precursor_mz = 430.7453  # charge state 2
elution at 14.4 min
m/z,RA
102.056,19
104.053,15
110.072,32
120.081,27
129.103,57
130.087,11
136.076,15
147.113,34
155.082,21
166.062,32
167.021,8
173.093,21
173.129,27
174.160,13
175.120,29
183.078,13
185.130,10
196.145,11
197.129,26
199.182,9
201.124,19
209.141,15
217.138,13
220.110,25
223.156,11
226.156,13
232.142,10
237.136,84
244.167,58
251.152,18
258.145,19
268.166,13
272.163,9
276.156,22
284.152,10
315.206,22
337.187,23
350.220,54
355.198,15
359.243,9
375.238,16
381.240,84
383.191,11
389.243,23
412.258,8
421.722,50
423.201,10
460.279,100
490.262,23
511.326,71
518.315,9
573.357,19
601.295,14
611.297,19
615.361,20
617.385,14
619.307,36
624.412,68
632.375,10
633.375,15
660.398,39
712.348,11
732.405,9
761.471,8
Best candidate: EASIALEK
Certainty: 0.90
Close rivals: none
Chemical formula: C37H65N9O14 | Explained intensity: 25% | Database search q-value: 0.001 | Source protein: DZANK-type domain-containing protein (MMP1261, Q6LXT6) | Protein positions: 78-85 | Residues the ladder does not order: E1-A2
Ions assigned: a1 (102.056) | y1-H2O (129.103) | y1-NH3 (130.087) | y1 (147.113) | a2 (173.093) | b2-H2O (183.078) | y2-H2O (258.145) | ASI internal (272.163) | y2 (276.156) | b4-H2O (383.191) | y3 (389.243) | y4 (460.279) | y5 (573.357) | y6 (660.398)
Another precursor seems to contribute: VHLPVAPK [z=2] - b2 (237.136) | y2 (244.167) | y3 (315.206) | b3 (350.220) | y5 (511.326) | y6 (624.412) | y7 (761.471)

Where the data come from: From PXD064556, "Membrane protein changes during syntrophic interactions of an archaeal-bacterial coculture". Organisms in this study: Nitratidesulfovibrio vulgaris str. Hildenborough and Methanococcus maripaludis S2. Enzyme used for proteolysis: trypsin. The fragmentation method was HCD, and the measurements were made on Orbitrap Exploris 480.